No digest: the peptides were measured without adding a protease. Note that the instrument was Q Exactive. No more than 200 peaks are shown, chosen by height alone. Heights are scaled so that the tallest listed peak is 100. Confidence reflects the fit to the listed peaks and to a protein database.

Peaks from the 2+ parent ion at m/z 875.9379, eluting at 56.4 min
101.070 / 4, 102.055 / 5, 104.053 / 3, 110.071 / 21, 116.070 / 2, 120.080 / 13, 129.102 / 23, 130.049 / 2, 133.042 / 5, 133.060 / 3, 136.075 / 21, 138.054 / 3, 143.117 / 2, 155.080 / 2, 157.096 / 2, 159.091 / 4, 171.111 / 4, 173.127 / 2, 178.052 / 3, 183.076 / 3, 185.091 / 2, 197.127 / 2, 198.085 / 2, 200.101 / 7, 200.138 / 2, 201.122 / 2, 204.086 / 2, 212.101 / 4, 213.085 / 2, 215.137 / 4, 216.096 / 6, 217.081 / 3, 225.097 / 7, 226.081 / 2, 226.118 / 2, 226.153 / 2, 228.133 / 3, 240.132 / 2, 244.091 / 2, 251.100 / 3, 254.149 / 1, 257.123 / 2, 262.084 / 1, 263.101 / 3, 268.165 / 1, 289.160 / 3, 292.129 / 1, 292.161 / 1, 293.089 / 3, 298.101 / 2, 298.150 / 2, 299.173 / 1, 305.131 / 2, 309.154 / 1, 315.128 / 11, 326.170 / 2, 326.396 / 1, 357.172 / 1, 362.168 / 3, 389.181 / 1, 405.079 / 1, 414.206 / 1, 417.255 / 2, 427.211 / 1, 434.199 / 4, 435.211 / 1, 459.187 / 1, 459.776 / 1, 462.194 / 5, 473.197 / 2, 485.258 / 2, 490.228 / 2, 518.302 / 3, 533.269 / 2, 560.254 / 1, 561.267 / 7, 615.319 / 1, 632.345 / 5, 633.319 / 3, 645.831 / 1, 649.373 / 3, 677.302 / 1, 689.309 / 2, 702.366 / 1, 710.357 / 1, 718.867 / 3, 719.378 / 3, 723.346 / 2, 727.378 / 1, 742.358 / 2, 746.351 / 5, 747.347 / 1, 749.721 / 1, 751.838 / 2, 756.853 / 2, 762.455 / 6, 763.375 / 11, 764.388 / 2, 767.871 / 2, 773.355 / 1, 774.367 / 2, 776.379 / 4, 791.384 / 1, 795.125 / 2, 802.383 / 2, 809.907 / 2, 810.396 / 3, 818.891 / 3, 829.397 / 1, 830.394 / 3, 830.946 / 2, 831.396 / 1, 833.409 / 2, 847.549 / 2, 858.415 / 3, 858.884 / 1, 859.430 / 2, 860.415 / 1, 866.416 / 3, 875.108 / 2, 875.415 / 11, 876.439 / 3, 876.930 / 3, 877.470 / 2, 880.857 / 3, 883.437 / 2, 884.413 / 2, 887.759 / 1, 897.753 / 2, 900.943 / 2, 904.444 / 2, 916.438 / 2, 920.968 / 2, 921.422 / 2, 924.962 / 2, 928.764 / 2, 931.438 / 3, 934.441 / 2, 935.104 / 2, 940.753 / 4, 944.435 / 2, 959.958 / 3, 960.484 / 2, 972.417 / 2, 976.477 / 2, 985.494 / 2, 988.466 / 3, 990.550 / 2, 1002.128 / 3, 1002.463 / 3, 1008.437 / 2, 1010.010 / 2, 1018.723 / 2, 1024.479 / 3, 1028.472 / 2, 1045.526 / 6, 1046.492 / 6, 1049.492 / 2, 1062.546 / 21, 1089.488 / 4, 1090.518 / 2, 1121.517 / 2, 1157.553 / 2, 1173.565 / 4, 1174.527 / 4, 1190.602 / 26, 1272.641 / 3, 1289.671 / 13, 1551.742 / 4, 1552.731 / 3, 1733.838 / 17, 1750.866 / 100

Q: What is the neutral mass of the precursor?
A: Subtract 1.00728 from the m/z and multiply the result by 2: 1749.861 Da.

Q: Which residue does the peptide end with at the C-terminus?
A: N, asparagine.

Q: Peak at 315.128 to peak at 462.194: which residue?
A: Measured gap 147.066 versus residue mass 147.068: a match to phenylalanine (F).

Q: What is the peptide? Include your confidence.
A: AQDFVQWLMNTKRN
Estimated confidence: very high, 99%
Alternative assignments: none close

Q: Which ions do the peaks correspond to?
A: 133.06 y1, 289.16 y2, 417.26 y3, 518.30 y4, 632.35 y5, 763.38 y6, 1062.55 y8, 1190.60 y9, 1289.67 y10, 718.87 y11(2+), 1551.74 y12, 776.38 y12(2+), 200.10 b2, 315.13 b3, 462.19 b4, 561.27 b5, 809.91 b13(2+), 615.32 y5-17, 746.35 y6-17, 859.43 y7-17, 1045.53 y8-17, 1173.57 y9-17, 1272.64 y10-17, 710.36 y11-17(2+), 767.87 y12-17(2+), 183.08 b2-17, 298.10 b3-17, 723.35 b12-17(2+), 434.20 a4, 533.27 a5, 1750.87 prec, 362.17 DFV internal, 490.23 QDFV internal, 101.07 immonium Q, 104.05 immonium M, 120.08 immonium F, 159.09 immonium W

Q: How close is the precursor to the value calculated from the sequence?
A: The mass error is -0.5 ppm, as the calculated m/z is 875.9383.

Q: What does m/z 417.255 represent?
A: That peak, m/z 417.255, is y3: the last 3 residues (KRN), charge 1+.